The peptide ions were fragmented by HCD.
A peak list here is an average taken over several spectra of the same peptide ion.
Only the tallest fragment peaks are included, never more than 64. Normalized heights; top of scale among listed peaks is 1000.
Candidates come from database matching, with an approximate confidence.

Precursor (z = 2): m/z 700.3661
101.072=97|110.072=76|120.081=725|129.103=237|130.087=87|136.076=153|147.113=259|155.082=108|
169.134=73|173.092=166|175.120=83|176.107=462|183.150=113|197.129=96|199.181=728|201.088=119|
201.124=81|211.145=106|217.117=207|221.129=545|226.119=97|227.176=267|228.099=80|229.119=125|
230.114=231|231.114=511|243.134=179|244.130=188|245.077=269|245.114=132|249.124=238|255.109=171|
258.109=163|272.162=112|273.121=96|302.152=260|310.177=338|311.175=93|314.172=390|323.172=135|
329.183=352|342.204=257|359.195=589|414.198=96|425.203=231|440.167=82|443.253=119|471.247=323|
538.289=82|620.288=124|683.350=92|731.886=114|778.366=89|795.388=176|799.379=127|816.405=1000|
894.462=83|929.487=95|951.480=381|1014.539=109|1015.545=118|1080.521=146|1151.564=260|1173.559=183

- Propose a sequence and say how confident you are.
  IIDEIPVNNMNK
ID confidence: 99%
Other contenders: none found

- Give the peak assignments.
  129.103 [y1-H2O]; 130.087 [y1-NH3]; 147.113 [y1]; 199.181 [a2]; 227.176 [b2]; 244.130 [y2-NH3]; 311.175 [PVN internal]; 342.204 [b3]; 443.253 [a4]; 471.247 [b4]; 620.288 [y5]; 799.379 [y7-NH3]; 816.405 [y7]; 929.487 [y8]; 1173.559 [y10]

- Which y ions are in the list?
  y1, y5, y7, y8 and y10.

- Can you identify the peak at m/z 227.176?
  The signal at m/z 227.176 corresponds to b2, namely the first 2 residues (II), charge 1+.

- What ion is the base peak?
  m/z 816.405 is due to y7, that is, the last 7 residues (PVNNMNK), charge 1+.

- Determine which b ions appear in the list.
  b2, b3 and b4.